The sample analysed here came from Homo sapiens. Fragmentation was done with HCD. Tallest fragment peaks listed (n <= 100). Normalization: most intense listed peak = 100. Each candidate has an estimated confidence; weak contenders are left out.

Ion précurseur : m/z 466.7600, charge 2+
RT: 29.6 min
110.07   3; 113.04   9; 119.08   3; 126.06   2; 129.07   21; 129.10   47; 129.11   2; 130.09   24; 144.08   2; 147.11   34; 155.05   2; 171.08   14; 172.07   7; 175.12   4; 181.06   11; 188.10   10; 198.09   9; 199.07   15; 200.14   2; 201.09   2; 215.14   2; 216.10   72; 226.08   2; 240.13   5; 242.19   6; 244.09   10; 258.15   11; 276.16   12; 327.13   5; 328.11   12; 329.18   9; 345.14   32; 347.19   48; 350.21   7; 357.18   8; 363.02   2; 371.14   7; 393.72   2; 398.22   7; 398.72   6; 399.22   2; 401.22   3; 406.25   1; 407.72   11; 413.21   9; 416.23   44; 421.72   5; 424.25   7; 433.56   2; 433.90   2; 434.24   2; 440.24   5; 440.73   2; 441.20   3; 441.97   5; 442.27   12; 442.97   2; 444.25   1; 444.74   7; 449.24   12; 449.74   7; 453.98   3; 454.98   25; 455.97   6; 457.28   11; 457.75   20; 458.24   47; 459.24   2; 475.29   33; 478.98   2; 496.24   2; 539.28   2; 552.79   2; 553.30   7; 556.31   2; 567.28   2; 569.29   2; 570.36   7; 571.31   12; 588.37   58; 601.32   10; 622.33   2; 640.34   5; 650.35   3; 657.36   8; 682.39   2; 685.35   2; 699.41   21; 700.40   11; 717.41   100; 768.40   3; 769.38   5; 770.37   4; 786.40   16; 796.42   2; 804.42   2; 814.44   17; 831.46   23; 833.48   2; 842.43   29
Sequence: TNELKAEK, probability 90%
PTMs: none; Elemental formula: C39H69N11O15; Theoretical neutral mass: 931.4975 Da; Bonds covered: 7 of 7; Protein match: Band 4.1-like protein 2 (EPB41L2, O43491); Location: 199-206; Taxon: Homo sapiens; Neutral mass: 931.505 Da; Order not shown by the fragments: none
Matched peaks: 147.11 y(1), 276.16 y(2), 347.19 y(3), 475.29 y(4), 588.37 y(5), 717.41 y(6), 831.46 y(7), 416.23 y(7)(2+), 216.10 b(2), 345.14 b(3), 657.36 b(6), 329.18 b(6)(2+), 786.40 b(7), 129.10 y(1)-18, 130.09 y(1)-17, 258.15 y(2)-18, 457.28 y(4)-18, 570.36 y(5)-18, 699.41 y(6)-18, 350.21 y(6)-18(2+), 814.44 y(7)-17, 407.72 y(7)-17(2+), 198.09 b(2)-18, 199.07 b(2)-17, 327.13 b(3)-18, 328.11 b(3)-17, 441.20 b(4)-17, 569.29 b(5)-17, 640.34 b(6)-17, 768.40 b(7)-18, 769.38 b(7)-17, 188.10 a(2), 457.75 prec-18(2+), 458.24 prec-17(2+), 200.14 KA internal, 201.09 AE internal, 226.08 NE-18 internal, 242.19 LK internal, 244.09 NE internal, 357.18 NEL internal, 442.27 ELKA internal